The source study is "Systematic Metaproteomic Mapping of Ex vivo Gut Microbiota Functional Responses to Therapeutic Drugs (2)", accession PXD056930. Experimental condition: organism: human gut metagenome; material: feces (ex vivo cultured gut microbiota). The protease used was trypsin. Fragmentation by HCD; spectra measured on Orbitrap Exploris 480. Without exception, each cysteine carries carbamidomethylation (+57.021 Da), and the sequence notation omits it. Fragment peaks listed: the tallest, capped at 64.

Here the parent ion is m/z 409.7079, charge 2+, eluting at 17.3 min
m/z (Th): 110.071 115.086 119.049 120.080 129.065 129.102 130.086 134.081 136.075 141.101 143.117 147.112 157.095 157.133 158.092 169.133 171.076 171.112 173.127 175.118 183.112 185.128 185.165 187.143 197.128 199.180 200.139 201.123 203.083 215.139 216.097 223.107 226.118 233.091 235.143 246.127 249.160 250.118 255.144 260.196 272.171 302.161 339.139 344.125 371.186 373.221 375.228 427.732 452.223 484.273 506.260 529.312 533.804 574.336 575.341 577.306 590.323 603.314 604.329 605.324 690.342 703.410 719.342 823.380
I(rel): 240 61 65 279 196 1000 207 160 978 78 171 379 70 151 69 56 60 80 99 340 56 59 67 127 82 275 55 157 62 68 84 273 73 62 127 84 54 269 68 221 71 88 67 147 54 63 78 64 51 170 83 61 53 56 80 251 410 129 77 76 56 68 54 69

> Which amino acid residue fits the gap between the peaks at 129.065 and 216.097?
The separation is 87.032, consistent with serine (S) at residue mass 87.032.

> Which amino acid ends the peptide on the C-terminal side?
Lysine, i.e. K.

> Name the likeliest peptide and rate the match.
  GASPMDIK	near certain

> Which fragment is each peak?
129.102 is y1-H2O, 147.112 is y1, 260.196 is y2, 130.086 is y1-NH3, 129.065 is b2, 603.314 is y5, 302.161 is y5(2+), 216.097 is b3, 506.260 is y4, 690.342 is y6

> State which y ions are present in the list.
y1, y2, y4, y5 and y6.

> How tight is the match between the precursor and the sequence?
Referenced to the computed m/z of 409.7075, the error is +1.0 ppm.

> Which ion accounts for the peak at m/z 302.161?
Ion y5(2+) is the peak at m/z 302.161: the last 5 residues (PMDIK), charge 2+.

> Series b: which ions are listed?
b2 and b3.